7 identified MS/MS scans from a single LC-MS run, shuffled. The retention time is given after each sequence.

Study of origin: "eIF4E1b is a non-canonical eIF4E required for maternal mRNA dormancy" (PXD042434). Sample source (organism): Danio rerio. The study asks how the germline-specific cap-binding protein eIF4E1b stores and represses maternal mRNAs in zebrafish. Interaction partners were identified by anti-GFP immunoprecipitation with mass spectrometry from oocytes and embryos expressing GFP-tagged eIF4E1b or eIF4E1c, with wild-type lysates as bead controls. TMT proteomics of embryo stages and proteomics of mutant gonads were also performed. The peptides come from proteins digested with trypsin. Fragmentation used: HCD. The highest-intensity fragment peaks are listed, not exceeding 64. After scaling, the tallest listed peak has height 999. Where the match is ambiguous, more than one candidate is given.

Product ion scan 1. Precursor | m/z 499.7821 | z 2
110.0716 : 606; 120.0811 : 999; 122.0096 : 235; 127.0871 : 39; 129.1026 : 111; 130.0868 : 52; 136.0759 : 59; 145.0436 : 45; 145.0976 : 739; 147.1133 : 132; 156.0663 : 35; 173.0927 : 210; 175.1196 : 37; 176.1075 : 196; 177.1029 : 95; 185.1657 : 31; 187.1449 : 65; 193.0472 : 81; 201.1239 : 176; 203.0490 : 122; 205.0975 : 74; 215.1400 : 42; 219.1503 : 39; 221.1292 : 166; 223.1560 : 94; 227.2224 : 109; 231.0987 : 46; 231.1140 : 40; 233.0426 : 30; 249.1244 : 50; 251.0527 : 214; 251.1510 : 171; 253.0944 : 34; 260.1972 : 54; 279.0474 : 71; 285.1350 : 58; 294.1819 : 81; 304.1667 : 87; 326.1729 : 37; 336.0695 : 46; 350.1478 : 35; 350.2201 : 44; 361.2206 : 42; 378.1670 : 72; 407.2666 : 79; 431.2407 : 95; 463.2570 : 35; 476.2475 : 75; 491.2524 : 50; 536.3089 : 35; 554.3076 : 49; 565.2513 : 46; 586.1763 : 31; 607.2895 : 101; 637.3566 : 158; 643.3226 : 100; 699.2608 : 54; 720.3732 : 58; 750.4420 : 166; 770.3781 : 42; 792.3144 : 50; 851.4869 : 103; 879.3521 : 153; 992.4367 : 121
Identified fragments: 147.1133: y1 +K | 260.1972: y2 +L | 407.2666: y3 +F | 536.3089: y4 +E | 637.3566: y5 +T | 750.4420: y6 +I | 851.4869: y7 +T | 249.1244: b2 +FT | 463.2570: b4 +IT | 129.1026: y1-18 | 130.0868: y1-17 | 231.1140: b2-18 | 221.1292: a2 | 378.1670: internal TEF | 491.2524: internal ITEF | 120.0811: imm F
Top candidate: FTITEFLK - very high, 99%
RT (min): 95.6

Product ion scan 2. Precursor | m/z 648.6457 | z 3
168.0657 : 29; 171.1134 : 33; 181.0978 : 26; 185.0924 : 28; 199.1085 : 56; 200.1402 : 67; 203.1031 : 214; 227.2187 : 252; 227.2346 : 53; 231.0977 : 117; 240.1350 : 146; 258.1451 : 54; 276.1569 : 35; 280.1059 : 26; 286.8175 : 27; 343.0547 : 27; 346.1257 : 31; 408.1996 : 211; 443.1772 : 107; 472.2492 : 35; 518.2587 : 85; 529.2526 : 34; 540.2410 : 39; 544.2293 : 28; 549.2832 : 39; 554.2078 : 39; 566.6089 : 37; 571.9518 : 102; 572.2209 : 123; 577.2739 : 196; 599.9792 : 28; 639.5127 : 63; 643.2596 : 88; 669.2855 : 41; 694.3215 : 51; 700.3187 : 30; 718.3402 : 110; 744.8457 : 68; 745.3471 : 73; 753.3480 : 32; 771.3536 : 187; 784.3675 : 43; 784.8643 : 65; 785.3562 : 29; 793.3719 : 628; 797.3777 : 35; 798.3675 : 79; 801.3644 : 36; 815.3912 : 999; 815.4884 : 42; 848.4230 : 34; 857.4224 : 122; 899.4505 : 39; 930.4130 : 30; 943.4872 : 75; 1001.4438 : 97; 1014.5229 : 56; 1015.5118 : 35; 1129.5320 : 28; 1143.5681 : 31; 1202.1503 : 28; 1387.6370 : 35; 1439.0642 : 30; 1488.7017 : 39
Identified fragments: 276.1569: y2 +EK | 518.2587: y4 +NQ | 718.3402: y6 +AE | 815.3912: y7 +P | 408.1996: y7(2+) | 943.4872: y8 +K | 472.2492: y8(2+) | 1014.5229: y9 +A | 1143.5681: y10 +E | 1387.6370: y12 +ED | 694.3215: y12(2+) | 744.8457: y13(2+) +T | 793.3719: y14(2+) +P | 529.2526: y14(3+) | 857.4224: y15(2+) +K | 571.9518: y15(3+) | 231.0977: b2 +TE | 801.3644: b7 | 930.4130: b8 +E | 1001.4438: b9 +A | 1129.5320: b10 +K | 258.1451: y2-18 | 797.3777: y7-18 | 798.3675: y7-17 | 784.3675: y14-18(2+) | 784.8643: y14-17(2+) | 848.4230: y15-18(2+) | 203.1031: a2 | 171.1134: internal PT-28 | 181.0978: internal PT-18 | 199.1085: internal PT | 200.1402: internal AK | 346.1257: internal TED | 443.1772: internal PTED | 540.2410: internal PAENQ | 572.2209: internal PTEDE | 643.2596: internal PTEDEA | 669.2855: internal PAENQE | 745.3471: y13(2+) iso1
Top candidate: TEKPTEDEAKPAENQEK - very high, 99%
RT (min): 14.7

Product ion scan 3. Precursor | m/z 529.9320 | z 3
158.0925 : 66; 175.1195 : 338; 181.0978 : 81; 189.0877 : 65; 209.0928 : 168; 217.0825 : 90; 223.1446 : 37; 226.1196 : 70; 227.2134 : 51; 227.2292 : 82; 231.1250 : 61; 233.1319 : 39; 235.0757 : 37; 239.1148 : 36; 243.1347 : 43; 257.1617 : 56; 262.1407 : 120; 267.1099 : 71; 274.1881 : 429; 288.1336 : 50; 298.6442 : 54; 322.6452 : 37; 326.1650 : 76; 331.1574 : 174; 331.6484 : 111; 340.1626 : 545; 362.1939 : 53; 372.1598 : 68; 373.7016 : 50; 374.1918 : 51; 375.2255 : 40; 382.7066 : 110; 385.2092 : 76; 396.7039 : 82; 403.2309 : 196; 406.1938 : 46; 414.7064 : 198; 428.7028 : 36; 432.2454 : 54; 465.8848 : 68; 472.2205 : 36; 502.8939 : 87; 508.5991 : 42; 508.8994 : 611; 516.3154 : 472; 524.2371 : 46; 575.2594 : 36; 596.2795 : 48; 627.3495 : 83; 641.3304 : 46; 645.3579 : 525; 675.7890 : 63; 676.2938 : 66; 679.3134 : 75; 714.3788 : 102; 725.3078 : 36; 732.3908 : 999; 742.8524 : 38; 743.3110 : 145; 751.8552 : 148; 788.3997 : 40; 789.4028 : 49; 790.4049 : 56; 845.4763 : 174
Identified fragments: 175.1195: y1 +R | 274.1881: y2 +V | 403.2309: y3 +E | 516.3154: y4 +L | 645.3579: y5 +E | 732.3908: y6 +S | 845.4763: y7 +I | 596.2795: b5 | 298.6442: b5(2+) | 743.3110: b6 +M(+15.99) | 372.1598: b6(2+) | 428.7028: b7(2+) +I | 472.2205: b8(2+) +S | 158.0925: y1-17 | 257.1617: y2-17 | 627.3495: y5-18 | 714.3788: y6-18 | 226.1196: b2-17 | 362.1939: b3-18 | 679.3134: b6-64 | 725.3078: b6-18 | 508.5991: p-64(3+) | 189.0877: internal ES-28 | 217.0825: internal ES | 235.0757: internal SM(+15.99) | 239.1148: internal HE-28 | 243.1347: internal EL | 267.1099: internal HE
Top candidate: NKHESM(+15.99)ISELEVR - very high, 99%
RT (min): 30.5

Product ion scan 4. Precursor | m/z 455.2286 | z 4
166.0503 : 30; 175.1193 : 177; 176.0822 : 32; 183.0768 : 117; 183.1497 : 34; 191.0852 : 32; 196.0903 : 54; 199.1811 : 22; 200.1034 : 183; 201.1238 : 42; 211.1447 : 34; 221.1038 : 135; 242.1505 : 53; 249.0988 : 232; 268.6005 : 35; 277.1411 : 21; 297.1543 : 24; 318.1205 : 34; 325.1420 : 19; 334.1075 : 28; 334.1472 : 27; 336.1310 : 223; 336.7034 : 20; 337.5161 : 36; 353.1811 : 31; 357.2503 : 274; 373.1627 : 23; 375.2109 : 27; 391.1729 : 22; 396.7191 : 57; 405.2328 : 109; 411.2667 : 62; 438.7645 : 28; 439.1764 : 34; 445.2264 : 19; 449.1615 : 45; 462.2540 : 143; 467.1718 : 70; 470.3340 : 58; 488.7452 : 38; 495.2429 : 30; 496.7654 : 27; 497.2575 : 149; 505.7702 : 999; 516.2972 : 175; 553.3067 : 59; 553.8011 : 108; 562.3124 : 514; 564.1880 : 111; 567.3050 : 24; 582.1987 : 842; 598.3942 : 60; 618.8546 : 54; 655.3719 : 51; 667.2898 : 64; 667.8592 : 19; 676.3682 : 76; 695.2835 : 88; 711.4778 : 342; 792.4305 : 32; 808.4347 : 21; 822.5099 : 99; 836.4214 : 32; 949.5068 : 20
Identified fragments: 175.1193: y1 +R | 516.2972: y4 +PLM | 336.7034: y5(2+) +R | 405.2328: y6(2+) +H | 462.2540: y7(2+) +N | 505.7702: y8(2+) +S | 337.5161: y8(3+) | 562.3124: y9(2+) +L | 375.2109: y9(3+) | 618.8546: y10(2+) +I | 676.3682: y11(2+) +D | 249.0988: b2 +(-17.03)-QH | 336.1310: b3 +S | 467.1718: b4 +M | 582.1987: b5 +D | 695.2835: b6 +I | 655.3719: y5-17 | 792.4305: y6-17 | 396.7191: y6-17(2+) | 496.7654: y8-18(2+) | 497.2575: y8-17(2+) | 553.3067: y9-18(2+) | 553.8011: y9-17(2+) | 667.8592: y11-17(2+) | 318.1205: b3-18 | 449.1615: b4-18 | 564.1880: b5-18 | 221.1038: a2 | 439.1764: a4 | 667.2898: a6 | 183.1497: internal PL-28 | 201.1238: internal LS | 211.1447: internal PL | 334.1075: internal SMD | 495.2429: internal SNHR
Top candidate: (-17.03)-QHSMDILSNHRPLMR - very high, 99%
RT (min): 55.5

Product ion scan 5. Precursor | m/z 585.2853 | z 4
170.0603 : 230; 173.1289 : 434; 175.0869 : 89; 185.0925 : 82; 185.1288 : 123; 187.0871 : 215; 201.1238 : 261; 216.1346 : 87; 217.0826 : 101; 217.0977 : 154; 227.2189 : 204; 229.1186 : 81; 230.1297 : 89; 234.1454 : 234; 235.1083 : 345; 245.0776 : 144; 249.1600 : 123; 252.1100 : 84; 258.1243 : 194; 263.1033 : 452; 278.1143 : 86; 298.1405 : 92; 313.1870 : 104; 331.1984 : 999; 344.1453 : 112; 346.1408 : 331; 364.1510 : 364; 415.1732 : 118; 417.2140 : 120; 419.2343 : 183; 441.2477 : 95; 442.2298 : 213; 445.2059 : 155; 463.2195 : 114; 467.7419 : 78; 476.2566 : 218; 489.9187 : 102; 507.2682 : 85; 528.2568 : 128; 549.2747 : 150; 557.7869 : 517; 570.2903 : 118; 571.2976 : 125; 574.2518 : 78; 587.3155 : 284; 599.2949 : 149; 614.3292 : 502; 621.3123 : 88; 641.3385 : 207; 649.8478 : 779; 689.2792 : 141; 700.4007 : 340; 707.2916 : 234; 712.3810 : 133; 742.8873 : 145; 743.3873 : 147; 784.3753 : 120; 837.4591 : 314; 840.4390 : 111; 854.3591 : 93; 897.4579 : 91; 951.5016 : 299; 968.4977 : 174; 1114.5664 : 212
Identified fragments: 234.1454: y2 +SK | 331.1984: y3 +P | 230.1297: y4(2+) +Q | 587.3155: y5 +Q | 700.4007: y6 +I | 837.4591: y7 +H | 419.2343: y7(2+) | 951.5016: y8 +N | 476.2566: y8(2+) | 1114.5664: y9 +Y | 557.7869: y9(2+) | 614.3292: y10(2+) +L | 649.8478: y11(2+) +A | 742.8873: y12(2+) +W | 263.1033: b2 +FD | 364.1510: b3 +T | 463.2195: b4 +V | 707.2916: b6 +ED | 854.3591: b7 +F | 216.1346: y2-18 | 313.1870: y3-18 | 441.2477: y4-18 | 442.2298: y4-17 | 570.2903: y5-17 | 467.7419: y8-17(2+) | 549.2747: y9-17(2+) | 641.3385: y11-17(2+) | 346.1408: b3-18 | 445.2059: b4-18 | 574.2518: b5-18 | 689.2792: b6-18 | 235.1083: a2 | 173.1289: internal TV-28 | 185.0925: internal PS | 185.1288: internal AL | 201.1238: internal TV | 217.0826: internal DT | 229.1186: internal VE | 245.0776: internal ED | 252.1100: internal NH | 258.1243: internal WA | 278.1143: internal YN | 344.1453: internal VED | 415.1732: internal YNH | 507.2682: internal HIQQ | 528.2568: internal LYNH | 743.3873: y12(2+) iso1
Top candidate: FDTVEDFWALYNHIQQPSK - very high, 99%
RT (min): 116.6

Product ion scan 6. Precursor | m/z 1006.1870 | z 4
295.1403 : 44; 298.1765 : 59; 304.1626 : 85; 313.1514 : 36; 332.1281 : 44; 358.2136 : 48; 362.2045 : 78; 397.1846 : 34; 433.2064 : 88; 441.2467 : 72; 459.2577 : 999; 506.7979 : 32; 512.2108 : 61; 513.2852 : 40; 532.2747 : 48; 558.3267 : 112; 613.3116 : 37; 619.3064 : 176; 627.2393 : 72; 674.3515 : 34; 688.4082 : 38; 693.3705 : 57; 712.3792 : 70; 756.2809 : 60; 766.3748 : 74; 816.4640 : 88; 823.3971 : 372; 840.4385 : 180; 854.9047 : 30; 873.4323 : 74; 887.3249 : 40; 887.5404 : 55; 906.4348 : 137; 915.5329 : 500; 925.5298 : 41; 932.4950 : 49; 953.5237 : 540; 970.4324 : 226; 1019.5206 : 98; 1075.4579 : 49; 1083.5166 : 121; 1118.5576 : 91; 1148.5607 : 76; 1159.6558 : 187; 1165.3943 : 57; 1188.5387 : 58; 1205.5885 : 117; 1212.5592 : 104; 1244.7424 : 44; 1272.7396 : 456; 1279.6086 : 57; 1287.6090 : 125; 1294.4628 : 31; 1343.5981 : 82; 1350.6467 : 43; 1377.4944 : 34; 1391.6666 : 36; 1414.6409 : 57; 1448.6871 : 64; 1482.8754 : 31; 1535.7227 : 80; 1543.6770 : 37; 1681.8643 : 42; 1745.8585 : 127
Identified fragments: 304.1626: y2 +ER | 433.2064: y3 +E | 532.2747: y4 +V | 619.3064: y5 +S | 766.3748: y6 +F | 823.3971: y7 +G | 970.4324: y8 +M(+15.99) | 1083.5166: y9 +I | 1212.5592: y10 +E | 1343.5981: y11 +M | 1414.6409: y12 +A | 1543.6770: y13 +E | 613.3116: b6 | 712.3792: b7 +V | 840.4385: b8 +Q | 953.5237: b9 +I | 854.9047: b16(2+) | 906.4348: y8-64 | 1019.5206: y9-64 | 1148.5607: y10-64 | 1279.6086: y11-64 | 1350.6467: y12-64 | 925.5298: a9 | 332.1281: internal MEA | 397.1846: internal PGNQ | 512.2108: internal PGNQD | 627.2393: internal PGNQDD
Top candidate: FLSAGHVQIPGNQDDEMYDETMEAMEIM(+15.99)GFSVEER - very high, 99%
Further peaks fit a co-eluting peptide: KIGFEIGAVPFIPISGWSGENM(+15.99)IVPSQK (3+), giving 362.2045: y3 | 459.2577: y4 | 558.3267: y5 | 688.4082: b6 | 816.4640: b8 | 915.5329: b9 | 932.4950: y8 | 1118.5576: y10 | 1159.6558: b11 | 1205.5885: y11 | 1272.7396: b12 | 1391.6666: y12 | 1448.6871: y13 | 1482.8754: b14 | 1535.7227: y14 | 1745.8585: y16
RT (min): 116.6

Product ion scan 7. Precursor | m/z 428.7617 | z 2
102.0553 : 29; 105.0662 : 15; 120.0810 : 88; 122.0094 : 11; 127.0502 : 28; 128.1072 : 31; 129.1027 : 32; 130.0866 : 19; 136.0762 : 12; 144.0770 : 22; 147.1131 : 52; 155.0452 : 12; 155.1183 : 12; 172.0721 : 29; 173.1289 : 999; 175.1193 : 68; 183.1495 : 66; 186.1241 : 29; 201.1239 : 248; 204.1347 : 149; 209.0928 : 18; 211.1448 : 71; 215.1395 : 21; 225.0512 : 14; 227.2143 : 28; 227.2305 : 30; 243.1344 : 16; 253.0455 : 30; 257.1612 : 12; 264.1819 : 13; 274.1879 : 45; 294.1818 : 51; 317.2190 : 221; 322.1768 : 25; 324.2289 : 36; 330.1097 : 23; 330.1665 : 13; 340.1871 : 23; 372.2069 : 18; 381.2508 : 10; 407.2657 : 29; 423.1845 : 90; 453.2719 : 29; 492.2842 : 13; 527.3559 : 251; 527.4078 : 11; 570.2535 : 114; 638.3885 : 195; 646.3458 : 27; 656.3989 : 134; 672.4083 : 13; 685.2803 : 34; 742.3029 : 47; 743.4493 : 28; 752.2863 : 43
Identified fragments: 147.1131: y1 +K | 204.1347: y2 +G | 317.2190: y3 +L | 527.3559: y5 +PI | 264.1819: y5(2+) | 656.3989: y6 +E | 201.1239: b2 +SI | 330.1665: b3 +E | 129.1027: y1-18 | 130.0866: y1-17 | 186.1241: y2-18 | 638.3885: y6-18 | 173.1289: a2 | 183.1495: internal PI-28 | 211.1448: internal PI | 215.1395: internal IE-28 | 243.1344: internal IE | 322.1768: internal IEP-18 | 324.2289: internal PIL | 340.1871: internal IEP | 381.2508: internal PILG | 453.2719: internal IEPI | 102.0553: imm E
Top candidate: SIEPILGK - high, 95%
RT (min): 48.0